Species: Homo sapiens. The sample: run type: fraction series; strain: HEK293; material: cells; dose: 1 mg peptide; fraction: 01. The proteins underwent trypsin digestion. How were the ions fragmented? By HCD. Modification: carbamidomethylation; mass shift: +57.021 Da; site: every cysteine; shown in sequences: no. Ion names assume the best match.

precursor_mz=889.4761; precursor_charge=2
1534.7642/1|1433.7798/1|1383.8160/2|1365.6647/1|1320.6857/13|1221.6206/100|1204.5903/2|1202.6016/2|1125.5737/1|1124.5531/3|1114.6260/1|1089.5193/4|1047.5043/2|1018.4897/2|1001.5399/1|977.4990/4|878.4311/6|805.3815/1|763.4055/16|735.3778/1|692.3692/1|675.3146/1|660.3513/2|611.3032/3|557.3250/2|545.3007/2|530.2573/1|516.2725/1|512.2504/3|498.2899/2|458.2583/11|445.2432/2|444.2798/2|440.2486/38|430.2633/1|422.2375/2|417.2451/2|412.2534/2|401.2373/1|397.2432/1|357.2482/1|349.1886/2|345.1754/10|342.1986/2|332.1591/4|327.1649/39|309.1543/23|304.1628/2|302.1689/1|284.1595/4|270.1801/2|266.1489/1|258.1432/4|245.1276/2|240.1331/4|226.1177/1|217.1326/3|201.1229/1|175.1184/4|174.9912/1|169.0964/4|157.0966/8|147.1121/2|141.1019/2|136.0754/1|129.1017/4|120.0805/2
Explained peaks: 120.0805 is imm(F), 129.1017 is a1, 157.0966 is b1, 175.1184 is y1, 201.1229 is internal SL, 217.1326 is internal PF-CO, 240.1331 is b2-H2O, 245.1276 is internal PF, 258.1432 is b2, 284.1595 is internal TSL-H2O, 302.1689 is internal TSL, 304.1628 is y2, 327.1649 is b3-H2O, 345.1754 is b3, 397.2432 is internal SLVP, 401.2373 is internal TSLV, 417.2451 is y3, 430.2633 is a4, 440.2486 is b4-H2O, 458.2583 is b4, 530.2573 is internal PFVDA, 545.3007 is y4, 557.3250 is b5, 692.3692 is y5, 763.4055 is y6, 878.4311 is y7, 977.4990 is y8, 1204.5903 is y10-NH3, 1221.6206 is y10, 1320.6857 is y11, 1433.7798 is y12
Top hit: [+43.0058]-LTSLVPFVDAFQLER (prob. 0.99)
Mods: carbamylation on the N-terminus
Molecular formula: C82H128N20O24
Precursor error: -1.9 ppm
Protein match: Eukaryotic translation initiation factor 3 subunit A (EIF3A, Q14152)
Position in protein: 455-469
Organism: Homo sapiens
Neutral mass: 1776.938 Da
Order not fixed by the main ion series: P6-F7